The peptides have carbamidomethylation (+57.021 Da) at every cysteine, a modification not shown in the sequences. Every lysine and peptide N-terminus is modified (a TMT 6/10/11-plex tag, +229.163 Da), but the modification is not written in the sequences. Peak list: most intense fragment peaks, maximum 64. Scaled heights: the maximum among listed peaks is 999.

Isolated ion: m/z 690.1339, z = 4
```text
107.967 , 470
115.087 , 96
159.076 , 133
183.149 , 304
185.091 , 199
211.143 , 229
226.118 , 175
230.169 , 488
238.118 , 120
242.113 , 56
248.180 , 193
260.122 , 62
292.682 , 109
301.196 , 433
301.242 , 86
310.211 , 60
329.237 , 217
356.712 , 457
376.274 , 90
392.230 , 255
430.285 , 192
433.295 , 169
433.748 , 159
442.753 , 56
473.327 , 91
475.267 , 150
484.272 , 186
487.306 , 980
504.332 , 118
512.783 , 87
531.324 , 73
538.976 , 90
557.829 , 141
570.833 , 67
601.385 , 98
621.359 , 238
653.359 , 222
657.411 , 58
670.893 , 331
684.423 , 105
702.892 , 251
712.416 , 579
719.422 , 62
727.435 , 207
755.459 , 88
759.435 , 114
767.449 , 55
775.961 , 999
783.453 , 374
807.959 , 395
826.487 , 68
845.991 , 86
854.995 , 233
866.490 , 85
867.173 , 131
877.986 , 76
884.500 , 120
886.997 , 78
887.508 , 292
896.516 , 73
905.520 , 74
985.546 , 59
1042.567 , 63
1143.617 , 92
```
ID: VTGPQATTGTPLVTM(ox)R(me)PASQAGK (strong)
Molecular formula: C113[13C]8H207N31[15N]2O37S
Precursor mass error: -7.1 ppm
Share of listed intensity explained: 61%
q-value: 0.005
Protein: Host cell factor 1 (Hcfc1, Q61191)
Location: 489-511
Stretches of unproven order: P4-Q5, T14-R16, P17-A18, S19-Q20
Peak labels:
y13-64^2	775.961
b3	487.306
b5	712.416
whole tag	230.169
y13^2	807.959
b6	783.453
y11-64^2	670.893
y7	887.508
y11^2	702.892
y10-64^2	621.359
y15-64^2	854.995
y10^2	653.359
b1	329.237
y12-64^2	727.435
b2	430.285
y2	433.295
b7	884.500
y3	504.332
y12^2	759.435
a5	684.423
b10	1143.617
y13^3	538.976
y1	376.274
a6	755.459
a1	301.242
b7-18	866.490
y15^2	886.997
y15-18^2	877.986
b9	1042.567
y5	719.422
internal TTG	260.122
internal PLV	310.211
b8	985.546
internal TTG-18	242.113

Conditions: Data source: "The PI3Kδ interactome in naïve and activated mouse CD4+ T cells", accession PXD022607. Species: Mus musculus. The sample: material: CD4+ T cell blasts; extract: streptavidin affinity purification; mixed: p110δ-AviTag vs control pull-down, unstimulated vs TCR-stimulated. Digest: trypsin. Spectra from Q Exactive Plus, fragmentation method HCD.